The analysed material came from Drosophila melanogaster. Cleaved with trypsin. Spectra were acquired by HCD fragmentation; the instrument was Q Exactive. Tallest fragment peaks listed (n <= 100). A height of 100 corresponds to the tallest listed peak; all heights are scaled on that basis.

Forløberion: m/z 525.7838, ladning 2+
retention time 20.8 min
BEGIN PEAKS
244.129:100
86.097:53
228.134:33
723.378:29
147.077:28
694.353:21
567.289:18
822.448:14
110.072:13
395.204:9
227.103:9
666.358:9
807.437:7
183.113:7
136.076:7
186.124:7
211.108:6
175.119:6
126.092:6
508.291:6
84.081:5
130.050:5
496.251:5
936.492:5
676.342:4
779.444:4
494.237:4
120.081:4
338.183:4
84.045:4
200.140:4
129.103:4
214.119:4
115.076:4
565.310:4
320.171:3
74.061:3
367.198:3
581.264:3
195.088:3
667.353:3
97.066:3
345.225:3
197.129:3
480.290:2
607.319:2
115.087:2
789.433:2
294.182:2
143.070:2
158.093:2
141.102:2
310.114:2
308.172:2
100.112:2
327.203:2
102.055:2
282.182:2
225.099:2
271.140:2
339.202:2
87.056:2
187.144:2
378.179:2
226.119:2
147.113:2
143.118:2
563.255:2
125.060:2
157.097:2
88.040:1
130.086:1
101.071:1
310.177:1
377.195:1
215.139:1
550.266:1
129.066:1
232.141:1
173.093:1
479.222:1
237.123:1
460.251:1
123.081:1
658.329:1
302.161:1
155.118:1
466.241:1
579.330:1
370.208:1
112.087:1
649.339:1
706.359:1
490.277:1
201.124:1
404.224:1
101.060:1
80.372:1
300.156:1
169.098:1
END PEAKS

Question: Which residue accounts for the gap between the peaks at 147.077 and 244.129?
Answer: A gap of 97.052 fits proline (P), residue mass 97.053.

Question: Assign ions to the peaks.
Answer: y1 147.077, y2 244.129, b2 201.124, b3 338.183, b4 395.204, b5 508.291, b6 565.310, b7 694.353, b8 807.437, b8^2 404.224, y1-H2O 129.066, y1-NH3 130.050, y2-H2O 226.119, y2-NH3 227.103, y3-H2O 339.202, b2-H2O 183.113, b3-H2O 320.171, b4-H2O 377.195, b5-H2O 490.277, b7-H2O 676.342, b8-H2O 789.433, a7 666.358, a8 779.444, int. HG 195.088, int. SH 225.099, int. GLG 228.134, int. LGE 300.156, int. HGL 308.172, Imm-E-H2O 84.045, Imm-L/I 86.097, Imm-Q 101.071, Imm-E 102.055, Imm-H 110.072

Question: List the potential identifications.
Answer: LSHGLGEIPQ
Estimated confidence: confident, 99%
Close rivals: nothing close

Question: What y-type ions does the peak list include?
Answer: y1 and y2.

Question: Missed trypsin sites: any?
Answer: No missed cleavages.

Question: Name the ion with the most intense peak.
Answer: Identity of m/z 244.129: y2 - the last 2 residues (PQ), charge 1+.

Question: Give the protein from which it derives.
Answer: Larval serum protein 1 alpha chain (Lsp1alpha, P11995), residues 370 to 379.